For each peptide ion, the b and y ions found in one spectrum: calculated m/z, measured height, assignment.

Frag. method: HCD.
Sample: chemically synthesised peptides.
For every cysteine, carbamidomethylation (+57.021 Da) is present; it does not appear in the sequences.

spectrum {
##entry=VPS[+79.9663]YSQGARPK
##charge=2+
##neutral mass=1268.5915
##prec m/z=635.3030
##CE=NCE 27
MZ=147.113|INT=0.090 <y1>
MZ=197.128|INT=0.530 <b2>
MZ=244.166|INT=0.880 <y2>
MZ=364.127|INT=0.390 <b3>
MZ=400.267|INT=0.390 <y3>
MZ=453.743|INT=0.150 <y8(2+)>
MZ=513.724|INT=0.170 <b9(2+)>
MZ=527.190|INT=0.110 <b4>
MZ=528.325|INT=0.730 <y5>
MZ=614.222|INT=0.100 <b5>
MZ=656.384|INT=0.510 <y6>
MZ=742.281|INT=0.190 <b6>
MZ=743.416|INT=1.000 <y7>
MZ=870.339|INT=0.180 <b8>
MZ=906.479|INT=0.830 <y8>
MZ=1026.440|INT=0.520 <b9>
MZ=1073.478|INT=0.680 <y9>
}

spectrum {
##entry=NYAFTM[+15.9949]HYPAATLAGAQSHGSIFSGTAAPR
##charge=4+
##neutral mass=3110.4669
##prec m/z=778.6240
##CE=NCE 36
MZ=175.119|INT=0.216 <y1>
MZ=272.172|INT=0.177 <y2>
MZ=278.114|INT=0.588 <b2>
MZ=349.151|INT=0.392 <b3>
MZ=414.246|INT=0.059 <y4>
MZ=515.294|INT=0.059 <y5>
MZ=572.315|INT=0.255 <y6>
MZ=600.810|INT=0.274 <y12(2+)>
MZ=644.326|INT=0.157 <y13(2+)>
MZ=659.347|INT=0.373 <y7>
MZ=749.345|INT=0.059 <b13(2+)>
MZ=772.384|INT=0.353 <y16(2+)>
MZ=806.416|INT=0.549 <y8>
MZ=807.903|INT=0.706 <y17(2+)>
MZ=881.361|INT=0.059 <b7>
MZ=914.969|INT=0.059 <y19(2+)>
MZ=919.500|INT=0.177 <y9>
MZ=950.487|INT=0.177 <y20(2+)>
MZ=986.006|INT=0.098 <y21(2+)>
MZ=1006.532|INT=0.333 <y10>
MZ=1034.532|INT=0.373 <y22(2+)>
MZ=1044.424|INT=0.177 <b8>
MZ=1063.553|INT=1.000 <y11>
MZ=1200.612|INT=0.314 <y12>
MZ=1287.644|INT=0.373 <y13>
MZ=1415.703|INT=0.157 <y14>
MZ=1543.761|INT=0.235 <y16>
MZ=1614.798|INT=0.078 <y17>
}

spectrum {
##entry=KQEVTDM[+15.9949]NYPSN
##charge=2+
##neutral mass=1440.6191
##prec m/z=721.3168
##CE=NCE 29
MZ=133.061|INT=0.050 <y1>
MZ=220.093|INT=0.100 <y2>
MZ=257.161|INT=0.020 <b2>
MZ=317.146|INT=1.000 <y3>
MZ=386.203|INT=0.030 <b3>
MZ=424.695|INT=0.010 <b7(2+)>
MZ=480.209|INT=0.060 <y4>
MZ=481.716|INT=0.040 <b8(2+)>
MZ=485.272|INT=0.080 <b4>
MZ=563.248|INT=0.060 <b9(2+)>
MZ=586.320|INT=0.040 <b5>
MZ=611.774|INT=0.010 <b10(2+)>
MZ=655.290|INT=0.010 <b11(2+)>
MZ=701.346|INT=0.040 <b6>
MZ=848.382|INT=0.030 <b7>
MZ=962.425|INT=0.100 <b8>
MZ=1125.488|INT=0.380 <b9>
}

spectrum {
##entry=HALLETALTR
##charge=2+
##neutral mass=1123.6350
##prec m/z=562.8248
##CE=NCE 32
MZ=175.119|INT=0.090 <y1>
MZ=209.103|INT=1.000 <b2>
MZ=276.167|INT=0.020 <y2>
MZ=322.187|INT=0.190 <b3>
MZ=389.251|INT=0.020 <y3>
MZ=435.271|INT=0.080 <b4>
MZ=460.288|INT=0.040 <y4>
MZ=561.336|INT=0.150 <y5>
MZ=564.314|INT=0.040 <b5>
MZ=690.378|INT=0.260 <y6>
MZ=736.399|INT=0.020 <b7>
MZ=803.462|INT=0.450 <y7>
MZ=916.546|INT=0.990 <y8>
MZ=987.583|INT=0.600 <y9>
}

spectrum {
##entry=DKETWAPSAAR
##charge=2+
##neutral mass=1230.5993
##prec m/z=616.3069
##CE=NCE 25
MZ=244.129|INT=0.455 <b2>
MZ=373.172|INT=0.455 <b3>
MZ=474.219|INT=0.273 <b4>
MZ=501.278|INT=1.000 <y5>
MZ=558.793|INT=0.364 <y10(2+)>
MZ=572.315|INT=1.000 <y6>
MZ=660.299|INT=0.273 <b5>
MZ=731.336|INT=0.364 <b6>
MZ=758.394|INT=0.909 <y7>
MZ=859.442|INT=1.000 <y8>
MZ=988.485|INT=0.909 <y9>
}

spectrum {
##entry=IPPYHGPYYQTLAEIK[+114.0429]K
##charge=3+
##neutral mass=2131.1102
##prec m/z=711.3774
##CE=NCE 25
MZ=147.113|INT=0.150 <y1>
MZ=211.144|INT=0.230 <b2>
MZ=389.251|INT=0.130 <y2>
MZ=502.335|INT=0.180 <y3>
MZ=608.319|INT=0.060 <b5>
MZ=608.793|INT=0.130 <b10(2+)>
MZ=631.377|INT=0.210 <y4>
MZ=659.317|INT=0.300 <b11(2+)>
MZ=702.414|INT=0.810 <y5>
MZ=751.377|INT=0.080 <b13(2+)>
MZ=815.499|INT=0.320 <y6>
MZ=815.899|INT=0.070 <b14(2+)>
MZ=831.436|INT=0.100 <y13(2+)>
MZ=872.441|INT=0.050 <b15(2+)>
MZ=916.546|INT=0.400 <y7>
MZ=925.457|INT=0.070 <b8>
MZ=961.494|INT=1.000 <y15(2+)>
MZ=1010.020|INT=0.220 <y16(2+)>
MZ=1088.520|INT=0.090 <b9>
MZ=1216.579|INT=0.090 <b10>
MZ=1317.626|INT=0.070 <b11>
}

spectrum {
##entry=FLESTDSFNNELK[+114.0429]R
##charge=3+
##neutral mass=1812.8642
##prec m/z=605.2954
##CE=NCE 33
MZ=175.119|INT=1.000 <y1>
MZ=261.160|INT=0.900 <b2>
MZ=390.202|INT=0.210 <b3>
MZ=417.257|INT=0.610 <y2>
MZ=530.341|INT=0.800 <y3>
MZ=659.383|INT=0.480 <y4>
MZ=773.426|INT=0.800 <y5>
MZ=887.469|INT=0.810 <y6>
MZ=1034.538|INT=0.390 <y7>
MZ=1121.570|INT=0.270 <y8>
MZ=1236.597|INT=0.250 <y9>
}

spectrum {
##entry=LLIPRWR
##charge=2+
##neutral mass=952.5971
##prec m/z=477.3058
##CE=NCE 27
MZ=175.119|INT=0.350 <y1>
MZ=227.175|INT=1.000 <b2>
MZ=307.680|INT=0.450 <y4(2+)>
MZ=340.259|INT=0.090 <b3>
MZ=364.222|INT=0.290 <y5(2+)>
MZ=420.764|INT=0.150 <y6(2+)>
MZ=593.413|INT=0.060 <b5>
MZ=614.352|INT=0.830 <y4>
MZ=727.436|INT=0.150 <y5>
MZ=779.493|INT=0.140 <b6>
MZ=840.520|INT=0.060 <y6>
}

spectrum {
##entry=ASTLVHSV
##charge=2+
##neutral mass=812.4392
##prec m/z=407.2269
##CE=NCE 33
MZ=118.086|INT=0.240 <y1>
MZ=159.076|INT=0.260 <b2>
MZ=205.118|INT=0.200 <y2>
MZ=277.668|INT=0.050 <y5(2+)>
MZ=342.177|INT=1.000 <y3>
MZ=441.246|INT=0.370 <y4>
MZ=554.330|INT=0.320 <y5>
MZ=655.377|INT=0.130 <y6>
MZ=742.409|INT=0.070 <y7>
}

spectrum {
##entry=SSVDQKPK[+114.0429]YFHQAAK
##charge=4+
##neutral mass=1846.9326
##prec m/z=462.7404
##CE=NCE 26
MZ=147.113|INT=0.050 <y1>
MZ=175.071|INT=0.270 <b2>
MZ=218.150|INT=0.020 <y2>
MZ=274.140|INT=0.020 <b3>
MZ=277.656|INT=0.020 <y5(2+)>
MZ=289.187|INT=0.030 <y3>
MZ=351.190|INT=0.030 <y6(2+)>
MZ=389.167|INT=0.040 <b4>
MZ=401.880|INT=0.050 <y9(3+)>
MZ=417.246|INT=0.050 <y4>
MZ=432.722|INT=0.020 <y7(2+)>
MZ=444.579|INT=0.050 <y10(3+)>
MZ=487.265|INT=0.200 <y11(3+)>
MZ=525.607|INT=0.890 <y12(3+)>
MZ=554.305|INT=0.060 <y5>
MZ=558.630|INT=1.000 <y13(3+)>
MZ=587.641|INT=0.240 <y14(3+)>
MZ=602.317|INT=0.400 <y9(2+)>
MZ=666.365|INT=0.180 <y10(2+)>
MZ=701.373|INT=0.040 <y6>
MZ=730.394|INT=0.120 <y11(2+)>
MZ=787.907|INT=0.450 <y12(2+)>
MZ=864.436|INT=0.020 <y7>
MZ=1203.627|INT=0.030 <y9>
}